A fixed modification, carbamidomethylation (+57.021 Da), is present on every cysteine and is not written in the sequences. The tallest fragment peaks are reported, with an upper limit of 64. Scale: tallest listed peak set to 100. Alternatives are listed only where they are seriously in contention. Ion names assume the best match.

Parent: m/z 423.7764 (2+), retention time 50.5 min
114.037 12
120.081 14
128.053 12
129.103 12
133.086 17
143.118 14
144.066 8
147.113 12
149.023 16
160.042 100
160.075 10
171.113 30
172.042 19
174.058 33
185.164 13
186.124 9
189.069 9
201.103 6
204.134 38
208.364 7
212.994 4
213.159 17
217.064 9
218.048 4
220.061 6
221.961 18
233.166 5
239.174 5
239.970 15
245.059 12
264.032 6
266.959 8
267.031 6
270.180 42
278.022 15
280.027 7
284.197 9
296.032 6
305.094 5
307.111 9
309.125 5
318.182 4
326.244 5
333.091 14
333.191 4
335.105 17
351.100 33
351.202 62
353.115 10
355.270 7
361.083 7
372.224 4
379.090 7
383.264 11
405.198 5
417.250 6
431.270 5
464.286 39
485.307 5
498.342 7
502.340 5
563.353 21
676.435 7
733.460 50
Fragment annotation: {"y(1)": 147.113, "y(2)": 204.134, "y(3)": 351.202, "y(4)": 464.286, "y(5)": 563.353, "y(6)": 676.435, "y(7)": 733.460, "b(2)": 171.113, "b(3)": 284.197, "b(4)": 383.264, "y(1)-H2O": 129.103, "y(2)-H2O": 186.124, "y(3)-H2O": 333.191, "a(2)": 143.118, "a(4)": 355.270, "int. GLV": 270.180, "int. LFG": 318.182, "int. LVL": 326.244, "int. VLFG": 417.250, "imm(F)": 120.081}
Best candidate: IGLVLFGK (secure)
Modified residues: none; Precursor error: +0.9 ppm; Matched intensity: 42%; Backbone bonds with an ion: 7 of 7; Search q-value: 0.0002; Order not shown by the fragments: none

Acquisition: Proteolytic enzyme: trypsin. Data were collected with HCD fragmentation on Q Exactive.